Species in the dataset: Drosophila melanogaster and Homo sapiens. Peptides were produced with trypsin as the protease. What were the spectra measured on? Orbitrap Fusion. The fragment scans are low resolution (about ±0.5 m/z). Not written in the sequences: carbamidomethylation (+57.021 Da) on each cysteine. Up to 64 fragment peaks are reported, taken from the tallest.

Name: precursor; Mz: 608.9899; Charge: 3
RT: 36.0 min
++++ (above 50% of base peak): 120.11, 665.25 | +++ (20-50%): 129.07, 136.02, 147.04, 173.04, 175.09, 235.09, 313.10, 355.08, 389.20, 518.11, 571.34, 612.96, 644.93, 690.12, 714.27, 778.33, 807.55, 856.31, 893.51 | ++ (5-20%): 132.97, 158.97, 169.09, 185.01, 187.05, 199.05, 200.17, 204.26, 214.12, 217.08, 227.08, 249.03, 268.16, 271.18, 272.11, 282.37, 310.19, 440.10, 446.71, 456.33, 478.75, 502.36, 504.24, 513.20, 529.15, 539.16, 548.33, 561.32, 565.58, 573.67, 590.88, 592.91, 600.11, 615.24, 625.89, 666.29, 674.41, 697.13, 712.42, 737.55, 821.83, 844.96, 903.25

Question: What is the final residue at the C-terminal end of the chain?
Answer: K, lysine.

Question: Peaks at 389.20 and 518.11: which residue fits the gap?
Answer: Difference 128.91, in line with glutamate (E) (residue mass 129.04).

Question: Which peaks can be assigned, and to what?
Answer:
* 147.04 = y1 +K
* 389.20 = y3 +LE
* 518.11 = y4 +E
* 665.25 = y5 +F
* 778.33 = y6 +I
* 446.71 = y7++ +N
* 600.11 = y9++ +FC
* 856.31 = y14++
* 227.08 = b2 +LL
* 355.08 = b3 +Q
* 199.05 = a2
* 120.11 = immonium F
* 666.29 = y5 13C

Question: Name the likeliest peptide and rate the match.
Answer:
1) LLQLASFCNIFELEK (confidence 0.99)

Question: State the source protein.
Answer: Eukaryotic translation initiation factor 3 subunit A (eIF3a, Q9VN25, Drosophila melanogaster), residues 458 to 472.